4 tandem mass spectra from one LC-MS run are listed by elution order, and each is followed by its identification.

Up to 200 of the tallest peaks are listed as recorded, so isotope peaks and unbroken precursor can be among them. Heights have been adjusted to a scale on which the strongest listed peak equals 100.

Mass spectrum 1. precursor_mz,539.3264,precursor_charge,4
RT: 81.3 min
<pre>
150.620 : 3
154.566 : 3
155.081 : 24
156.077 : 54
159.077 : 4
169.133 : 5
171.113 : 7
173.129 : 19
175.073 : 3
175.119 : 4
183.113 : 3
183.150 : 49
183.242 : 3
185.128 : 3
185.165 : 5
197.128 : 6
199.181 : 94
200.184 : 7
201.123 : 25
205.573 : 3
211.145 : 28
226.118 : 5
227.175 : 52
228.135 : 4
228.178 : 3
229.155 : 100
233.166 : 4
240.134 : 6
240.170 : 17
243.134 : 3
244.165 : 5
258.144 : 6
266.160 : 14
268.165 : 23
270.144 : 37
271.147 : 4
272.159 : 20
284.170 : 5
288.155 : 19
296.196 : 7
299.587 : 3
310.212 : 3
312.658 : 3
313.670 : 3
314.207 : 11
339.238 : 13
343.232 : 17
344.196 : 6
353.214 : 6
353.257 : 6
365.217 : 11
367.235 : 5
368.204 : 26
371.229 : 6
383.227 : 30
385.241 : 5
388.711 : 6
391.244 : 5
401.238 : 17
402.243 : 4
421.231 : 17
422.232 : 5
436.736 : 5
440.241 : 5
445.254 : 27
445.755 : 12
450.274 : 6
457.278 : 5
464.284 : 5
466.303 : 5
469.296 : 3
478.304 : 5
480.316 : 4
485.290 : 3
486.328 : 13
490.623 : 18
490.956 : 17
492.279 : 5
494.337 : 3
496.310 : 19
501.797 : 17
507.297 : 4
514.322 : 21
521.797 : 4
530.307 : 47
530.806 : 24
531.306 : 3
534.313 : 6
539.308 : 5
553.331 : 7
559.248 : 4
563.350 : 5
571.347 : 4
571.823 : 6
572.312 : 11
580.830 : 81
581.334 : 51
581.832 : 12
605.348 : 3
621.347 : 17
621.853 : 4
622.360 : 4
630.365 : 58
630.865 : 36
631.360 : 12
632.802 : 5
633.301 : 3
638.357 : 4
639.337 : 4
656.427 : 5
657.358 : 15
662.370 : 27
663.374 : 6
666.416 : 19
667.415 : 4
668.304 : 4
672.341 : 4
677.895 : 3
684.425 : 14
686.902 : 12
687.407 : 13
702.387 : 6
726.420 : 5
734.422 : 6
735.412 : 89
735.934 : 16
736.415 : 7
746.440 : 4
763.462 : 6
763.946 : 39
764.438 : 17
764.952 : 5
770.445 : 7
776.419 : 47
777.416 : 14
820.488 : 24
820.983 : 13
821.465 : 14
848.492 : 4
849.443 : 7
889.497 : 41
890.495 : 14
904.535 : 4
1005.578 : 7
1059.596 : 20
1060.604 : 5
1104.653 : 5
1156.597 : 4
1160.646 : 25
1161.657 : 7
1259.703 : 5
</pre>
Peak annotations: 156.077 (y1); 284.170 (y2); 421.231 (y3); 534.313 (y4); 605.348 (y5); 662.370 (y6); 776.419 (y7); 388.711 (y7^2); 889.497 (y8); 445.254 (y8^2); 501.797 (y9^2); 1059.596 (y10); 530.307 (y10^2); 1160.646 (y11); 580.830 (y11^2); 1259.703 (y12); 630.365 (y12^2); 686.902 (y13^2); 490.623 (y14^3); 763.946 (y15^2); 820.488 (y16^2); 227.175 (b2); 314.207 (b3); 401.238 (b4); 514.322 (b5); 684.425 (b7); 266.160 (y2-H2O); 436.736 (y8-NH3^2); 521.797 (y10-NH3^2); 571.823 (y11-H2O^2); 572.312 (y11-NH3^2); 621.347 (y12-H2O^2); 677.895 (y13-H2O^2); 726.420 (y14-H2O^2); 296.196 (b3-H2O); 383.227 (b4-H2O); 496.310 (b5-H2O); 666.416 (b7-H2O); 763.462 (b8-H2O); 199.181 (a2); 486.328 (a5); 155.081 (int(GP)); 159.077 (int(TG)); 171.113 (int(LG)); 173.129 (int(LS-CO)); 175.073 (int(SS)); 183.113 (int(LS-H2O)); 183.150 (int(PI-CO)); 185.128 (int(AL)); 201.123 (int(LS)); 211.145 (int(PI)); 228.135 (int(IN)); 240.134 (int(VTG-H2O)); 258.144 (int(VTG)); 268.165 (int(LGP)); 270.144 (int(LSS-H2O)); 272.159 (int(TGI)); 288.155 (int(LSS)); 310.212 (int(PIV)); 367.235 (int(GPIV)); 371.229 (int(SILG)); 385.241 (int(TGII)); 200.184 (a2 isotope); 228.178 (b2 isotope); 271.147 (int(LSS-H2O) isotope); 402.243 (b4 isotope); 422.232 (y3 isotope); 445.755 (y8^2 isotope); 490.956 (y14^3 isotope); 530.806 (y10^2 isotope); 531.306 (y10^2 2nd isotope); 581.334 (y11^2 isotope); 581.832 (y11^2 2nd isotope); 621.853 (y12-H2O^2 isotope); 622.360 (y12-H2O^2 2nd isotope); 630.865 (y12^2 isotope); 663.374 (y6 isotope); 667.415 (b7-H2O isotope); 687.407 (y13^2 isotope); 777.416 (y7 isotope); 820.983 (y16^2 isotope); 890.495 (y8 isotope); 1060.604 (y10 isotope); 1161.657 (y11 isotope)
Leading candidate: LLSSILGPIVTGIINGALHKH as its M+1 isotope
ID confidence: almost certain, 99%
Could also be: nothing close
Explained intensity: 71%

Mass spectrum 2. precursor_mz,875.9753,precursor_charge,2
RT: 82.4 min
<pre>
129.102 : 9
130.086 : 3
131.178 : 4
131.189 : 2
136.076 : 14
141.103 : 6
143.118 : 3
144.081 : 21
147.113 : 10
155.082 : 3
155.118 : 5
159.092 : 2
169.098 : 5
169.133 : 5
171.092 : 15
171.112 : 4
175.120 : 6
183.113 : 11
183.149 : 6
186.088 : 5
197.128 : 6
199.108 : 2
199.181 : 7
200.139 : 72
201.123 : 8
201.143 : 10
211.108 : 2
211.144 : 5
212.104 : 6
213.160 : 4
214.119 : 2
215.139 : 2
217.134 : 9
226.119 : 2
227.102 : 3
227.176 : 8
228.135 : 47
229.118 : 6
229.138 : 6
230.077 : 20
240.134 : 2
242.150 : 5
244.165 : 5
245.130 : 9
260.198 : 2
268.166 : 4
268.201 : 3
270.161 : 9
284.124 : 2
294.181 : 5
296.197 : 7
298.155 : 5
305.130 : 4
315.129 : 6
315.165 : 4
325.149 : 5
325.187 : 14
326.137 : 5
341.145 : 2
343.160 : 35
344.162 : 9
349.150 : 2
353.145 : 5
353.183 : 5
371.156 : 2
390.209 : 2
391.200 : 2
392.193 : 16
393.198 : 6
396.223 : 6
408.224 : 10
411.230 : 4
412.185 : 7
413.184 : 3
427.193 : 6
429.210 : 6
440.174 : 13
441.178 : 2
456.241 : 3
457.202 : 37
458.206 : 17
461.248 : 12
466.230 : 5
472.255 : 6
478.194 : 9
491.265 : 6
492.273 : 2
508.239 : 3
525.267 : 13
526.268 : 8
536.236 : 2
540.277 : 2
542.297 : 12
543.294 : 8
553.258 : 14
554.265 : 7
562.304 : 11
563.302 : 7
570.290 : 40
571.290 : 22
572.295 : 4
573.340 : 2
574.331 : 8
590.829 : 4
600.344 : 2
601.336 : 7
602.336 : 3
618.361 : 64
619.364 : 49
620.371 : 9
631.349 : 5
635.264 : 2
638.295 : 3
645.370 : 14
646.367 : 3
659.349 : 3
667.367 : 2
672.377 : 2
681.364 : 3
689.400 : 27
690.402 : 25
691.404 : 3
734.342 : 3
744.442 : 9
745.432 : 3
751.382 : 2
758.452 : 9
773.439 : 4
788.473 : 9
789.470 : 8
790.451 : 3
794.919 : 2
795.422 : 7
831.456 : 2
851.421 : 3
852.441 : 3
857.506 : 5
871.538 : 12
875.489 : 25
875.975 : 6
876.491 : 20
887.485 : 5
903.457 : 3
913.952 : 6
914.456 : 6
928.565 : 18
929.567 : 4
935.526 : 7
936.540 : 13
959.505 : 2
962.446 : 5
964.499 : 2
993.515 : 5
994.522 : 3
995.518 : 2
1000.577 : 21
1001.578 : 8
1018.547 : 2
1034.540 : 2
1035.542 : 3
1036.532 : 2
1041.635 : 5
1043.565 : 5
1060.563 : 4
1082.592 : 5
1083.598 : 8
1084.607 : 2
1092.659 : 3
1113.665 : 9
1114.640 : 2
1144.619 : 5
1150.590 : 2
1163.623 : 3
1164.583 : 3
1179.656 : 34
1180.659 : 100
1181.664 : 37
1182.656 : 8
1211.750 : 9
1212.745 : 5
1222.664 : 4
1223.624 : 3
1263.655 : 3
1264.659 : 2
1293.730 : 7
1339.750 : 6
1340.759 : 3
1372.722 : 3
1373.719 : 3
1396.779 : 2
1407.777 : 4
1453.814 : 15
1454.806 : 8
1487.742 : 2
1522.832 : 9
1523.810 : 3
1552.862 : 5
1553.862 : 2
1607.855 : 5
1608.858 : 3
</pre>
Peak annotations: 147.113 (y1); 294.181 (y2); 408.224 (y3); 618.361 (y5); 689.400 (y6); 788.473 (y7); 935.526 (y8); 1082.592 (y9); 1179.656 (y10); 228.135 (b2); 343.160 (b3); 457.202 (b4); 570.290 (b5); 1060.563 (b9); 129.102 (y1-H2O); 130.086 (y1-NH3); 391.200 (y3-NH3); 601.336 (y5-NH3); 672.377 (y6-NH3); 211.108 (b2-NH3); 325.149 (b3-H2O); 326.137 (b3-NH3); 440.174 (b4-NH3); 553.258 (b5-NH3); 200.139 (a2); 315.165 (a3); 429.210 (a4); 542.297 (a5); 268.166 (int(VAP)); 325.187 (int(NLP)); 396.223 (int(APLN)); 472.255 (int(NLPF)); 491.265 (int(PFFV)); 562.304 (int(PFFVA)); 201.143 (a2 isotope); 229.138 (b2 isotope); 344.162 (b3 isotope); 441.178 (b4-NH3 isotope); 458.206 (b4 isotope); 492.273 (int(PFFV) isotope); 554.265 (b5-NH3 isotope); 563.302 (int(PFFVA) isotope); 571.290 (b5 isotope); 572.295 (b5 2nd isotope); 602.336 (y5-NH3 isotope); 619.364 (y5 isotope); 620.371 (y5 2nd isotope); 690.402 (y6 isotope); 691.404 (y6 2nd isotope); 789.470 (y7 isotope); 1083.598 (y9 isotope); 1084.607 (y9 2nd isotope); 1180.659 (y10 isotope); 1181.664 (y10 2nd isotope)
Leading candidate: NIDNLPFFVAPLNFK as its M+2 isotope
ID confidence: almost certain, 99%
Could also be: nothing close
Explained intensity: 51%

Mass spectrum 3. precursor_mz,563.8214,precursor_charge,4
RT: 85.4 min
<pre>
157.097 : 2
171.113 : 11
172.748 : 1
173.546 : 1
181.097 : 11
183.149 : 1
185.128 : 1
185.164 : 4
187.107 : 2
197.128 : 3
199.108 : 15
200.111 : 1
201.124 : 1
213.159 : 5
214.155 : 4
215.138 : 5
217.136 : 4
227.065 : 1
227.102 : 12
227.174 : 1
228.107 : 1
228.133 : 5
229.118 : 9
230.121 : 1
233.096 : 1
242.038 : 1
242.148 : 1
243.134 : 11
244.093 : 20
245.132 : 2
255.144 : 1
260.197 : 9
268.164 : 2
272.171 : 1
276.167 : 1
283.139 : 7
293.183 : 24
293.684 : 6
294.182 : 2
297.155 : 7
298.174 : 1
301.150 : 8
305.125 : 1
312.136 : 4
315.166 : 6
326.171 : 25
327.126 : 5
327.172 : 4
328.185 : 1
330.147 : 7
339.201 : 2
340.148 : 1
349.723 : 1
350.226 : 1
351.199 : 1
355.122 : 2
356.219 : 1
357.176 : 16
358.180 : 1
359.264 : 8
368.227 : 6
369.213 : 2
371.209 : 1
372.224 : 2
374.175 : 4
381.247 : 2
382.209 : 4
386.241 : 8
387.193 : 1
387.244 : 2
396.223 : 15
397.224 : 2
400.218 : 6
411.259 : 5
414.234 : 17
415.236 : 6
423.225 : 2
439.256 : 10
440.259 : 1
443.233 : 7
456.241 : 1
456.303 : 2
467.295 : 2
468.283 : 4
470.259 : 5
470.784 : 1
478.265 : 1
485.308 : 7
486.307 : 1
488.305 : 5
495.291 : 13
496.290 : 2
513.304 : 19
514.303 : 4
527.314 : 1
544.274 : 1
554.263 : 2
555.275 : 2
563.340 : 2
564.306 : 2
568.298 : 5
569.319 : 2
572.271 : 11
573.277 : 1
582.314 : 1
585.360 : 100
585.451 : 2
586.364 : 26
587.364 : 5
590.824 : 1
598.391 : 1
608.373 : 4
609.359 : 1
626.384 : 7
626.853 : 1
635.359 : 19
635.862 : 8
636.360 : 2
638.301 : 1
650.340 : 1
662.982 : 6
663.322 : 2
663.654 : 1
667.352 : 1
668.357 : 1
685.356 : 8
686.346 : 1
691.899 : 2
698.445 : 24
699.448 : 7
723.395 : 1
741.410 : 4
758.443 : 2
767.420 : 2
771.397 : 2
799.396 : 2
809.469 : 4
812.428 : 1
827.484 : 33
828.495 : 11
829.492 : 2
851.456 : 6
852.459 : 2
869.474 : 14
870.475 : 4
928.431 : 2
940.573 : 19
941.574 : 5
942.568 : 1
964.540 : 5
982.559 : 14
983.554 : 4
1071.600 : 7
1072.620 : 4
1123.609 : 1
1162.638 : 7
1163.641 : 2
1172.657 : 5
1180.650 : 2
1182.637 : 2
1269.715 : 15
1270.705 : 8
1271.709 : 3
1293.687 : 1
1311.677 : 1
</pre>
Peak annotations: 260.197 (y2); 359.264 (y3); 488.305 (y4); 585.360 (y5); 293.183 (y5^2); 698.445 (y6); 349.723 (y6^2); 827.484 (y7); 940.573 (y8); 470.784 (y8^2); 1071.600 (y9); 1172.657 (y10); 1269.715 (y11); 635.359 (y11^2); 691.899 (y12^2); 171.113 (b2); 228.133 (b3); 315.166 (b4); 414.234 (b5); 513.304 (b6); 626.384 (b7); 741.410 (b8); 869.474 (b9); 982.559 (b10); 1180.650 (b12); 1311.677 (b13); 809.469 (y7-H2O); 626.853 (y11-NH3^2); 297.155 (b4-H2O); 396.223 (b5-H2O); 495.291 (b6-H2O); 608.373 (b7-H2O); 723.395 (b8-H2O); 851.456 (b9-H2O); 964.540 (b10-H2O); 1162.638 (b12-H2O); 1293.687 (b13-H2O); 386.241 (a5); 485.308 (a6); 598.391 (a7); 181.097 (int(PT-H2O)); 185.164 (int(VL-CO)); 187.107 (int(SV)); 199.108 (int(PT)); 201.124 (int(LD-CO)); 213.159 (int(VL)); 214.155 (int(QL-CO)); 215.138 (int(LE-CO)); 217.136 (int(ML-CO)); 227.102 (int(PE)); 229.118 (int(LD)); 233.096 (int(TM)); 242.148 (int(QL)); 243.134 (int(LE)); 244.093 (int(DQ)); 245.132 (int(ML)); 301.150 (int(GGSV)); 312.136 (int(PTM-H2O)); 326.171 (int(PEV)); 328.185 (int(VLD)); 330.147 (int(PTM)); 339.201 (int(QLP)); 356.219 (int(LEI)); 357.176 (int(LDQ)); 374.175 (int(MLE)); 439.256 (int(IPEV)); 443.233 (int(LPTM)); 456.241 (int(VLDQ)); 470.259 (int(LDQL)); 572.271 (int(PTMLE)); 685.356 (int(PTMLEI)); 200.111 (int(PT) isotope); 228.107 (int(PE) isotope); 230.121 (int(LD) isotope); 293.684 (y5^2 isotope); 294.182 (y5^2 2nd isotope); 327.172 (int(PEV) isotope); 350.226 (y6^2 isotope); 358.180 (int(LDQ) isotope); 387.244 (a5 isotope); 397.224 (b5-H2O isotope); 415.236 (b5 isotope); 440.259 (int(IPEV) isotope); 486.307 (a6 isotope); 496.290 (b6-H2O isotope); 514.303 (b6 isotope); 573.277 (int(PTMLE) isotope); 586.364 (y5 isotope); 587.364 (y5 2nd isotope); 635.862 (y11^2 isotope); 636.360 (y11^2 2nd isotope); 699.448 (y6 isotope); 828.495 (y7 isotope); 829.492 (y7 2nd isotope); 852.459 (b9-H2O isotope); 870.475 (b9 isotope); 941.574 (y8 isotope); 983.554 (b10 isotope); 1163.641 (b12-H2O isotope)
Leading candidate: LGGSVVLDQLPTMLEIPEVIK as its M+1 isotope
ID confidence: almost certain, 99%
Could also be: nothing close
Explained intensity: 85%

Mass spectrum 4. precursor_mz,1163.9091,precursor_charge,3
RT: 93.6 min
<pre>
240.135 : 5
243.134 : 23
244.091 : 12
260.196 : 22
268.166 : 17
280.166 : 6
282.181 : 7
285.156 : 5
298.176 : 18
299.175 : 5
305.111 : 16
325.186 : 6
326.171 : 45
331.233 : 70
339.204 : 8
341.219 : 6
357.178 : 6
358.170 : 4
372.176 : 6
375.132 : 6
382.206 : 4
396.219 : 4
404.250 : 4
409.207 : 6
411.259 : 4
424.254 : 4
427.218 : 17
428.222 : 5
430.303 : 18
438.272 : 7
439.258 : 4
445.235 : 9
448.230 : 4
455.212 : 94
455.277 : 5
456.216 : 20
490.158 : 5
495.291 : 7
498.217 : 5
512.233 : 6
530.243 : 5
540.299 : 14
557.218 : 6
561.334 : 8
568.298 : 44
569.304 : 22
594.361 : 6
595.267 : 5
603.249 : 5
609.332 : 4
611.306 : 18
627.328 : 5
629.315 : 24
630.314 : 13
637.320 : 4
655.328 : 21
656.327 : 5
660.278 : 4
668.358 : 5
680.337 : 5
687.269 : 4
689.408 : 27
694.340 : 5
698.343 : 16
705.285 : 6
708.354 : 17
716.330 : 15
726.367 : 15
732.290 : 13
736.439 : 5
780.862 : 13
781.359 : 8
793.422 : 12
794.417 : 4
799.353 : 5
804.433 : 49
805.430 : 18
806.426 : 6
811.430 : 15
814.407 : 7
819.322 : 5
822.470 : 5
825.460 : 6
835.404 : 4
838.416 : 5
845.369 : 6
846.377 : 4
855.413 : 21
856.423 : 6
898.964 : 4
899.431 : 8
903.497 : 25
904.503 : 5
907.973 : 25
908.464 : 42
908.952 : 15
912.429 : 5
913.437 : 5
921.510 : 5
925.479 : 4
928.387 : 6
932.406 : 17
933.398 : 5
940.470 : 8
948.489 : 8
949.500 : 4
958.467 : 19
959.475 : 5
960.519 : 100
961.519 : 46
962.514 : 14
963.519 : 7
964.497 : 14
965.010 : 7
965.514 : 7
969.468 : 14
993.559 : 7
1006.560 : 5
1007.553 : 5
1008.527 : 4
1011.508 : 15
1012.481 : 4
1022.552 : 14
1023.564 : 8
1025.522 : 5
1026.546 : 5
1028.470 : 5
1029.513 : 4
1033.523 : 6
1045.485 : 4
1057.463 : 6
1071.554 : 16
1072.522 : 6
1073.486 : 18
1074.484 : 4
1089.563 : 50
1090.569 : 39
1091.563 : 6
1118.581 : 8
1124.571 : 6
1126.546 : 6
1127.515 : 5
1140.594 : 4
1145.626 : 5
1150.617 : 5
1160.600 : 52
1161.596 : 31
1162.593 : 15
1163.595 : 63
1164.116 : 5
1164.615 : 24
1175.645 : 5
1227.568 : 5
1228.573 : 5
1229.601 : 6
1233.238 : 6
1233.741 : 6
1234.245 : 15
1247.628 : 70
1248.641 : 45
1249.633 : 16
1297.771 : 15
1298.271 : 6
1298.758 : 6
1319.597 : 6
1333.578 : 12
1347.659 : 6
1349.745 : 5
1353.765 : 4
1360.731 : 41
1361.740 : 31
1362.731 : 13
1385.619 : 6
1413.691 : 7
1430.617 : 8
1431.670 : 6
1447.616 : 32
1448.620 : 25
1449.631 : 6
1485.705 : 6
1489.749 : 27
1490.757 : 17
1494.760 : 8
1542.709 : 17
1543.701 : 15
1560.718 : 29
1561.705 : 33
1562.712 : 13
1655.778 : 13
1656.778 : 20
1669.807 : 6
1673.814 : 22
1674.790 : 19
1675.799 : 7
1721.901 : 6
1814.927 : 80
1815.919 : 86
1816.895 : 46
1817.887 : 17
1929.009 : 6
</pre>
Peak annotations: 260.196 (y2); 331.233 (y3); 430.303 (y4); 561.334 (y5); 689.408 (y6); 804.433 (y7); 903.497 (y8); 960.519 (y9); 1089.563 (y10); 1160.600 (y11); 1247.628 (y12); 1360.731 (y13); 1489.749 (y14); 1814.927 (y17); 907.973 (y17^2); 964.497 (y18^2); 243.134 (b2); 372.176 (b3); 530.243 (b5); 629.315 (b6); 958.467 (b9); 1073.486 (b10); 1333.578 (b12); 1447.616 (b13); 1560.718 (b14); 1673.814 (b15); 1071.554 (y10-H2O); 1072.522 (y10-NH3); 1229.601 (y12-H2O); 793.422 (y15-NH3^2); 898.964 (y17-H2O^2); 512.233 (b5-H2O); 611.306 (b6-H2O); 698.343 (b7-H2O); 811.430 (b8-H2O); 940.470 (b9-H2O); 1430.617 (b13-NH3); 1542.709 (b14-H2O); 1655.778 (b15-H2O); 1656.778 (b15-NH3); 244.091 (int(EN)); 326.171 (int(IPD)); 341.219 (int(NII)); 357.178 (int(ENI)); 375.132 (int(MEN)); 438.272 (int(NIIP)); 439.258 (int(IIPD)); 455.212 (int(PDIE)); 490.158 (int(DMEN)); 568.298 (int(PDIEL)); 655.328 (int(PDIELS)); 456.216 (int(PDIE) isotope); 569.304 (int(PDIEL) isotope); 630.314 (b6 isotope); 656.327 (int(PDIELS) isotope); 805.430 (y7 isotope); 806.426 (y7 2nd isotope); 904.503 (y8 isotope); 959.475 (b9 isotope); 961.519 (y9 isotope); 962.514 (y9 2nd isotope); 963.519 (y9 3rd isotope); 1074.484 (b10 isotope); 1090.569 (y10 isotope); 1091.563 (y10 2nd isotope); 1161.596 (y11 isotope); 1162.593 (y11 2nd isotope); 1248.641 (y12 isotope); 1361.740 (y13 isotope); 1448.620 (b13 isotope); 1449.631 (b13 2nd isotope); 1490.757 (y14 isotope); 1543.701 (b14-H2O isotope); 1815.919 (y17 isotope)
Leading candidate: IEEGTVSLEDMENIIPDIELSAEGVDQMVALK as its M+2 isotope
ID confidence: almost certain, 99%
Could also be: nothing close
Explained intensity: 61%

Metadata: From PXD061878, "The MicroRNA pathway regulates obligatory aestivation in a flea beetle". The origin of the sample is Psylliodes chrysocephalus. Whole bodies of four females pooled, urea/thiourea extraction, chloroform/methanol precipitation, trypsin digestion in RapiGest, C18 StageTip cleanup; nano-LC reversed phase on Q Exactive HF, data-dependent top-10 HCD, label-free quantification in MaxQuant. Sample conditions: material: whole body, adult females (pool of 4). For digestion, trypsin was used. Fragmentation mode: HCD.